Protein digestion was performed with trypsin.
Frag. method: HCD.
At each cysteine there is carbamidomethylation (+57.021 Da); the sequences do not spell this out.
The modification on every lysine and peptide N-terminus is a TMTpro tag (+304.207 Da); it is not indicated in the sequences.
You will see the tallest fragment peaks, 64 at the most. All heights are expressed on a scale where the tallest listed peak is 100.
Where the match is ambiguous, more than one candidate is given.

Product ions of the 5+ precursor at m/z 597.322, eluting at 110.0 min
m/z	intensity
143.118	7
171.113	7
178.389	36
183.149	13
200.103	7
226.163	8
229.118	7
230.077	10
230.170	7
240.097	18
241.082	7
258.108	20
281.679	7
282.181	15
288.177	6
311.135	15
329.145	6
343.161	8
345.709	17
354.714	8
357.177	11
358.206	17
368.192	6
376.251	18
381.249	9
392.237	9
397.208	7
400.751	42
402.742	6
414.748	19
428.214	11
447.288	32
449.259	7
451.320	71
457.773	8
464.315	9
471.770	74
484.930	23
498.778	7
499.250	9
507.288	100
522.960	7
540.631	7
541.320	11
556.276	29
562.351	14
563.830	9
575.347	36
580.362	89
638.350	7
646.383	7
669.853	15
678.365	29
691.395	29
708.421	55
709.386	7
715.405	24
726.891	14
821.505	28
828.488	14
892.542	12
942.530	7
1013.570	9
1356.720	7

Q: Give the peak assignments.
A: 143.12 AV-CO internal, 171.11 AV internal, 200.10 AQ internal, 226.16 y1++, 229.12 VE internal, 230.08 ND internal, 240.10 EQ-H2O internal, 258.11 EQ internal, 281.68 y2-H2O++, 282.18 PIA internal, 311.14 EQA-H2O internal, 329.15 EQA internal, 343.16 LND internal, 345.71 y3-H2O++, 354.71 y3++, 357.18 VEQ internal, 376.25 b1, 381.25 PIAV internal, 397.21 DPIA internal, 402.74 y4-NH3++, 428.21 AVEQ internal, 447.29 b2, 451.32 y1, 562.35 y2-H2O, 575.35 b3, 580.36 y2, 638.35 PIAVEQ internal, 646.38 b4, 691.40 y3-NH3, 708.42 y3, 715.41 b5-H3PO4, 821.51 y4, 828.49 b6-H3PO4, 892.54 y5, 942.53 b7-H3PO4, 1013.57 b8-H3PO4

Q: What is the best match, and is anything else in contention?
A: AAQAS(+79.97)LNALNDPIAVEQALQEK - 99%

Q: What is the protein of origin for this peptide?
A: Utrophin (Utrn, E9Q6R7), residues 929 to 950.

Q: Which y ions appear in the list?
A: y1, y2, y3, y4 and y5.

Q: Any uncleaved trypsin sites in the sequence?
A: The peptide contains none.